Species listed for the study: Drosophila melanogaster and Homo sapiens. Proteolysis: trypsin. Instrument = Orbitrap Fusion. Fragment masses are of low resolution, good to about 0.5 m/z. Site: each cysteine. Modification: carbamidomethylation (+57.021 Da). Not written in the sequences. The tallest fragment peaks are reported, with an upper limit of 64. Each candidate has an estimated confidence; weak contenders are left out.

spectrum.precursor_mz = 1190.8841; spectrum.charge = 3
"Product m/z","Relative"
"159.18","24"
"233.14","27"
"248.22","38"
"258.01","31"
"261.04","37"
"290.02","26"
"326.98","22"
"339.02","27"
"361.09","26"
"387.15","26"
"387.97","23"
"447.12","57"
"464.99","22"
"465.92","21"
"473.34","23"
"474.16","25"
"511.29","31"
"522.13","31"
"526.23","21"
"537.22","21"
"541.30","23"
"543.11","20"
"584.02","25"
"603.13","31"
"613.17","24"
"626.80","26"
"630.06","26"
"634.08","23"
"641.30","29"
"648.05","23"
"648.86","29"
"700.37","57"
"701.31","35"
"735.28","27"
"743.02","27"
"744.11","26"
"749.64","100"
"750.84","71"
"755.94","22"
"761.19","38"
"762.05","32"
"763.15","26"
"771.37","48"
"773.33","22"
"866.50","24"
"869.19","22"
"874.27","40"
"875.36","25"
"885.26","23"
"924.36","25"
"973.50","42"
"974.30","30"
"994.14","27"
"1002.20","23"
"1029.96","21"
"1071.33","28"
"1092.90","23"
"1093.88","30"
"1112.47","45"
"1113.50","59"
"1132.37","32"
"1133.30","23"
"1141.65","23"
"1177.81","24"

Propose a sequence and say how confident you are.
MEMQQLLQGPQVENPYGEPCEPEDAPELITK [99%]

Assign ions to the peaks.
| m/z | ion |
|---|---|
| 248.22 | y2 |
| 261.04 | b2 |
| 361.09 | y3 |
| 474.16 | y4 |
| 603.13 | y5 |
| 630.06 | b5-18 |
| 648.05 | b5 |
| 700.37 | y6 |
| 761.19 | b6 |
| 771.37 | y7 |
| 874.27 | b7 |
| 875.36 | b7 M+1 |
| 924.36 | y16(2+) |
| 1029.96 | y18(2+) |
| 1112.47 | y10 |

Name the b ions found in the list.
b2, b5, b6 and b7.